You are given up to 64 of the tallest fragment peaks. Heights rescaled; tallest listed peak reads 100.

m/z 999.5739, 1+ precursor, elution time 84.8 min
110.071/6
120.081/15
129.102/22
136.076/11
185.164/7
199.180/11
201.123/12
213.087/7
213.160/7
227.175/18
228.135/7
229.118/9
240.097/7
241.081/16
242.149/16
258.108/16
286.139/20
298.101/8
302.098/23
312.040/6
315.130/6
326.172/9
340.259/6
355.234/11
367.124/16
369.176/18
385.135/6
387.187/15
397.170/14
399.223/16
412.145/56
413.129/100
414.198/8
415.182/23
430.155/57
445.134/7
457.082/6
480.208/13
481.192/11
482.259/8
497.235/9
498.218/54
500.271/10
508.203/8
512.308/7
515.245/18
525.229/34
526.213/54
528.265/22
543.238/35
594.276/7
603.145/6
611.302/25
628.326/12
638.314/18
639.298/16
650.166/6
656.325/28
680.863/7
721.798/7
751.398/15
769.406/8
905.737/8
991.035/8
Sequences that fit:
- QEGDIILVL: 99%
PTMs: none | Elemental formula: C45H78N10O15 | Calculated monoisotopic mass: 998.5648 Da | Precursor mass error: +1.8 ppm | Share of listed intensity explained: 58% | Backbone bonds with an ion: 6 of 8 | Protein match: Neutrophil cytosol factor 2 (NCF2, P19878) | Taxon: Homo sapiens
Assigned peaks:
110.071/6 unassigned
120.081/15 unassigned
129.102/22 unassigned
136.076/11 unassigned
185.164/7 unassigned
199.180/11 internal-II-CO
201.123/12 internal-DI-CO
213.087/7 unassigned
213.160/7 y2-H2O
227.175/18 internal-II
228.135/7 unassigned
229.118/9 internal-DI
240.097/7 unassigned
241.081/16 unassigned
242.149/16 unassigned
258.108/16 b2
286.139/20 internal-GDI
298.101/8 unassigned
302.098/23 internal-EGD
312.040/6 unassigned
315.130/6 b3
326.172/9 unassigned
340.259/6 internal-IIL
355.234/11 unassigned
367.124/16 unassigned
369.176/18 unassigned
385.135/6 unassigned
387.187/15 unassigned
397.170/14 unassigned
399.223/16 internal-GDII
412.145/56 b4-H2O
413.129/100 b4-NH3
414.198/8 unassigned
415.182/23 internal-EGDI
430.155/57 b4
445.134/7 unassigned
457.082/6 unassigned
480.208/13 unassigned
481.192/11 unassigned
482.259/8 unassigned
497.235/9 unassigned
498.218/54 unassigned
500.271/10 unassigned
508.203/8 unassigned
512.308/7 unassigned
515.245/18 a5
525.229/34 b5-H2O
526.213/54 b5-NH3
528.265/22 unassigned
543.238/35 b5
594.276/7 unassigned
603.145/6 unassigned
611.302/25 unassigned
628.326/12 a6
638.314/18 b6-H2O
639.298/16 b6-NH3
650.166/6 unassigned
656.325/28 b6
680.863/7 unassigned
721.798/7 unassigned
751.398/15 b7-H2O
769.406/8 b7
905.737/8 unassigned
991.035/8 unassigned

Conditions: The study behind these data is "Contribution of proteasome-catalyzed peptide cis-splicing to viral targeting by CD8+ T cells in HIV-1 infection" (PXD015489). This one is from Homo sapiens. The sample: strain: C8166; material: T cell line cells; treatment: HIV-1 IIIB infection; extract: HLA class I-bound peptides (W6/32 immunoprecipitation). No digest: the peptides were measured without adding a protease. The spectra were recorded on Orbitrap Fusion Lumos.